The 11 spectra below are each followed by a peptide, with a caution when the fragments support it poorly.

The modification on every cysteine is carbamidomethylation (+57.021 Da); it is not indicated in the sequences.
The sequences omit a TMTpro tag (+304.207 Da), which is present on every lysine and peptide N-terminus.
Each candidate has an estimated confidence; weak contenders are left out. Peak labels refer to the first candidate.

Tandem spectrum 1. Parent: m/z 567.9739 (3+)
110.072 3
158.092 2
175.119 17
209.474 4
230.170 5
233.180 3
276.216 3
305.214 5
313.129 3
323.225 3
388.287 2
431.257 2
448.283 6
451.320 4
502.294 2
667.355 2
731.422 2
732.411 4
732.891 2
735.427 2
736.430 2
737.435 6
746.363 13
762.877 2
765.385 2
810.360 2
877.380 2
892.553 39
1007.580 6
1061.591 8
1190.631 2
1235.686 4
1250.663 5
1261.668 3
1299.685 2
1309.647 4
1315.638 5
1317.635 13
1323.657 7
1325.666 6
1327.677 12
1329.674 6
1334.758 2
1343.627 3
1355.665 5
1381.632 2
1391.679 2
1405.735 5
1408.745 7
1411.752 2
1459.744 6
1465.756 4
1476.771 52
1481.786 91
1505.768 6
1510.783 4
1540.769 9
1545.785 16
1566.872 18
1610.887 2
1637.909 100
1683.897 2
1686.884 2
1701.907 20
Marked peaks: 158.09 y1-NH3 | 175.12 y1 | 305.21 whole tag | 502.29 b2-CH4SO | 746.36 b4-CH4SO | 810.36 b4 | 892.55 y5 | 1007.58 y6 | 1235.69 b6-CH4SO | 1250.66 y8 | 1299.69 b6 | 1334.76 b7-CH4SO | 1701.91 parent
Assignment: M[+15.9949]NEDGKVER (80%); or anything else (20%)

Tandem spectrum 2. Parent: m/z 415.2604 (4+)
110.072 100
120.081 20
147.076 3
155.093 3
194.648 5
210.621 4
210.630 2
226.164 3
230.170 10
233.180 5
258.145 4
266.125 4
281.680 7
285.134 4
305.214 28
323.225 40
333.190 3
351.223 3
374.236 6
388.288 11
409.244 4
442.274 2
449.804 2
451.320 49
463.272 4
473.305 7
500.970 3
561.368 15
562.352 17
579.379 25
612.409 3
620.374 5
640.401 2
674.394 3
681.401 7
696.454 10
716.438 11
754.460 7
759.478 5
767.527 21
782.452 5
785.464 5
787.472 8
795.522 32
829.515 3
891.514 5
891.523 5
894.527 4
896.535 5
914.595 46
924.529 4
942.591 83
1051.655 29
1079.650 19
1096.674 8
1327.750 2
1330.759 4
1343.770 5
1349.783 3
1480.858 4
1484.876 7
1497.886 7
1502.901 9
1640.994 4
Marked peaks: no ion series assigned
Assignment: none found

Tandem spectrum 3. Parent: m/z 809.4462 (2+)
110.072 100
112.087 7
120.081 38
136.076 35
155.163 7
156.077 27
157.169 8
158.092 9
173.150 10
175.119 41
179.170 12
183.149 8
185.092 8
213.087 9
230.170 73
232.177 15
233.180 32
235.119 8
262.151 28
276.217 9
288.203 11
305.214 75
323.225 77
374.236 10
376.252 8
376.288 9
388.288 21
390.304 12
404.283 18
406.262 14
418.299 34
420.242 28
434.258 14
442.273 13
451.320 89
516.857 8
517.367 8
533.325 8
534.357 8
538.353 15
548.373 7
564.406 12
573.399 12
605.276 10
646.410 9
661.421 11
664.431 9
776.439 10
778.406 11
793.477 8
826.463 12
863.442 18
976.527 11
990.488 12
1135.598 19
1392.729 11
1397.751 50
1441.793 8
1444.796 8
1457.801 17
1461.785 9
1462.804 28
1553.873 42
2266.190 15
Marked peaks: no ion series assigned
Assignment: none found

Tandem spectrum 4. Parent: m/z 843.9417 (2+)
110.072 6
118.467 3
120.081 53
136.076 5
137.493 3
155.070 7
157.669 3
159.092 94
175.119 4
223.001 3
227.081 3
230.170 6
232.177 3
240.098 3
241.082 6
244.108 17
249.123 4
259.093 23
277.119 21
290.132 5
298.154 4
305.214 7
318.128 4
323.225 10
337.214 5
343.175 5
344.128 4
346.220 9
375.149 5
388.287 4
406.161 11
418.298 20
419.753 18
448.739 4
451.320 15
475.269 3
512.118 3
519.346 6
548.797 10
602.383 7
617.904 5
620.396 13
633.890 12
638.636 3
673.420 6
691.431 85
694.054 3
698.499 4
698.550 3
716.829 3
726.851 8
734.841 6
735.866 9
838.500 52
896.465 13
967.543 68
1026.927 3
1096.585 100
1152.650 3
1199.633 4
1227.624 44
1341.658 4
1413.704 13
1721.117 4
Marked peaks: 120.08 Imm-F | 159.09 Imm-W | 241.08 internal-EE-H2O | 244.11 internal-WG | 249.12 internal-FE-CO | 259.09 internal-EE | 277.12 internal-FE | 290.13 internal-MW-CO | 305.21 whole tag | 318.13 internal-MW | 343.18 internal-WGV | 375.15 internal-MWG | 406.16 internal-FEE | 418.30 b1 | 519.35 b2 | 602.38 b3-H2O | 620.40 b3 | 673.42 b4-H2O | 691.43 b4 | 838.50 b5 | 967.54 b6 | 1096.59 b7 | 1199.63 a8 | 1227.62 b8 | 1413.70 b9
Assignment: ITTAFEEMWGVV (98%)
Matched intensity: 75%; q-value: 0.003; Species: Python bivittatus

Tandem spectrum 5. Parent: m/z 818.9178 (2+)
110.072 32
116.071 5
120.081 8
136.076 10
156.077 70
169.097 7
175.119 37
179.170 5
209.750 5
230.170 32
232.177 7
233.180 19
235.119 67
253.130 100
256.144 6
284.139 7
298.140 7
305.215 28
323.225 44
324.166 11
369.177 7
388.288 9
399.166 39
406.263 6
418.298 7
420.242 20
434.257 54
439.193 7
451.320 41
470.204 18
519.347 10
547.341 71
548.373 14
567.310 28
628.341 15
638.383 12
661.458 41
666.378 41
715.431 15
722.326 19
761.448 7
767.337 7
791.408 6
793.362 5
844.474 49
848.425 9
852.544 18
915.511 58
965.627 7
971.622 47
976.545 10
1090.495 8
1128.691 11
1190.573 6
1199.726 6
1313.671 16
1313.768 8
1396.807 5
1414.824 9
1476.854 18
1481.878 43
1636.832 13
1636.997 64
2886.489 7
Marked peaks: no ion series assigned
Assignment: none found

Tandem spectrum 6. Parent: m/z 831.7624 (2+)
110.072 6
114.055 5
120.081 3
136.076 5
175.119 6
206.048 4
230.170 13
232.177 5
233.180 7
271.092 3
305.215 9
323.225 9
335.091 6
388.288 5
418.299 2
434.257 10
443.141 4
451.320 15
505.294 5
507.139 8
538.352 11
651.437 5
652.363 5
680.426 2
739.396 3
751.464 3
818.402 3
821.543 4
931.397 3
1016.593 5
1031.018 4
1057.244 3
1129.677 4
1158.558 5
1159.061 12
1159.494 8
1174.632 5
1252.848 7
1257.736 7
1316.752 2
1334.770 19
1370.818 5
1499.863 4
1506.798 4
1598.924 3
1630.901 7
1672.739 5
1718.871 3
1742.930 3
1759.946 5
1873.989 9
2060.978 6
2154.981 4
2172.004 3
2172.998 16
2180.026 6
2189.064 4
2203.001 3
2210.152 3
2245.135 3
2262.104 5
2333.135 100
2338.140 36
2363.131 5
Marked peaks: no ion series assigned
Assignment: unassigned

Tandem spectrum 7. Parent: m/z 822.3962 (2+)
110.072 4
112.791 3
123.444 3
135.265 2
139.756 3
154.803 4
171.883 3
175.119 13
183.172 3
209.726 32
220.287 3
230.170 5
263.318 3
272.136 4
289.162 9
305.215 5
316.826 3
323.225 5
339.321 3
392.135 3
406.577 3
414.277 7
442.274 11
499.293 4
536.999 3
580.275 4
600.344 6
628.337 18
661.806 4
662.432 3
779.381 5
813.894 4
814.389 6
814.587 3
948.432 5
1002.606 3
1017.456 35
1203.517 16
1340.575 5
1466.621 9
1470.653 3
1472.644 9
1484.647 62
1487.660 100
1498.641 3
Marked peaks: no ion series assigned
Assignment: no peptide assigned

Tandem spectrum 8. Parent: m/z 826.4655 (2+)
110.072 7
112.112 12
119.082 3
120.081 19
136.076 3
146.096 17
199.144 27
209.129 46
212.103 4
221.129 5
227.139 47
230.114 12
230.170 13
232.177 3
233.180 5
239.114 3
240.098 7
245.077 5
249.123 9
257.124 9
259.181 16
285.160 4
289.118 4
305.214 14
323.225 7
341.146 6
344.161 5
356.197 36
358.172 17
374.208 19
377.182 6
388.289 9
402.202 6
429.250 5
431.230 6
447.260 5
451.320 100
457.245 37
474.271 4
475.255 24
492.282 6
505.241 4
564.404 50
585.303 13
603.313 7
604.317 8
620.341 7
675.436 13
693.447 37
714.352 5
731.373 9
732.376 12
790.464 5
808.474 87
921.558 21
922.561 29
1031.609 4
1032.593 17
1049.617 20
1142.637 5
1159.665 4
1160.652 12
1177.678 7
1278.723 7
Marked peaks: no ion series assigned
Assignment: no reliable match

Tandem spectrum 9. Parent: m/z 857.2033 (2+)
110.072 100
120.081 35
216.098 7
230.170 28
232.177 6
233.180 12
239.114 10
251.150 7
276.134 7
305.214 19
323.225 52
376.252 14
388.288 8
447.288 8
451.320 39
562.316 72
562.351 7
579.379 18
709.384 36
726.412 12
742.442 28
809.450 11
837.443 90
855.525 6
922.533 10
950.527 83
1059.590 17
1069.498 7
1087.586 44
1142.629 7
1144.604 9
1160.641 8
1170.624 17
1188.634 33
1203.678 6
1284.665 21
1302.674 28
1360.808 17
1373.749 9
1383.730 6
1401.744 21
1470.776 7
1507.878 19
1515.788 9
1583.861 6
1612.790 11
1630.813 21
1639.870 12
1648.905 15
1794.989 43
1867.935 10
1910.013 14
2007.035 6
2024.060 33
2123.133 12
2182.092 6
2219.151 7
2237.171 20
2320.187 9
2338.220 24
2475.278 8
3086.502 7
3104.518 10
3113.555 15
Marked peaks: no ion series assigned
Assignment: unidentified

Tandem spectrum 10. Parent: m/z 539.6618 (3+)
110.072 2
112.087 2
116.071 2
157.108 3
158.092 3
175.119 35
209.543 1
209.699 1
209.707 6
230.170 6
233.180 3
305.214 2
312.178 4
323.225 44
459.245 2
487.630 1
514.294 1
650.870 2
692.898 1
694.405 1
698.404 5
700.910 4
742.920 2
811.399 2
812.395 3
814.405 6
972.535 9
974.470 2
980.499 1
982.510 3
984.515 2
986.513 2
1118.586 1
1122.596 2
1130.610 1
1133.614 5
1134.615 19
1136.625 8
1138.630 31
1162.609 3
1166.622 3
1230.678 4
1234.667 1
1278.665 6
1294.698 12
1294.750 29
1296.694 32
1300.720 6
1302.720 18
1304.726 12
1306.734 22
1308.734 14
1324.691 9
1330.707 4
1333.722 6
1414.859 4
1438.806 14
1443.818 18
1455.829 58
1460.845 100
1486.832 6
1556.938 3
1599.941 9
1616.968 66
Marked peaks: no ion series assigned
Assignment: no reliable match

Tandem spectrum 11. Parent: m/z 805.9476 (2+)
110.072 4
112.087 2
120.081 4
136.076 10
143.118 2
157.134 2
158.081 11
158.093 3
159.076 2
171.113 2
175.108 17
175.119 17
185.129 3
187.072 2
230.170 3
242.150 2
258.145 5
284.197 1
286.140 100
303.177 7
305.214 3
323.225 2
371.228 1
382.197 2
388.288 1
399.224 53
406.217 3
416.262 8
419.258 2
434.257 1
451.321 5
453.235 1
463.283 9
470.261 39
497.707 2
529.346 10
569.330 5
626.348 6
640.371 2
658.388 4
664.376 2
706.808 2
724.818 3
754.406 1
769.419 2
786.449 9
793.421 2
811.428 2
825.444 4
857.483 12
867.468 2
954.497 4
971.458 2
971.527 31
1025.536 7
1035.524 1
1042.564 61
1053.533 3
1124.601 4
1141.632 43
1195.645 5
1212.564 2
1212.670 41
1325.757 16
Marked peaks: no ion series assigned
Assignment: no peptide assigned

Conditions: Sample species: Python bivittatus. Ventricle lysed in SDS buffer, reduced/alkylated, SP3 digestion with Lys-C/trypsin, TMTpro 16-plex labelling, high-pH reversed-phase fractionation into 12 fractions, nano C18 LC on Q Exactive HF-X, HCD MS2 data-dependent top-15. Digestion of the proteins employed trypsin. For these measurements the instrument was Q Exactive HF-X. Where isotope peaks gave a fragment's charge, it was converted to its singly charged m/z.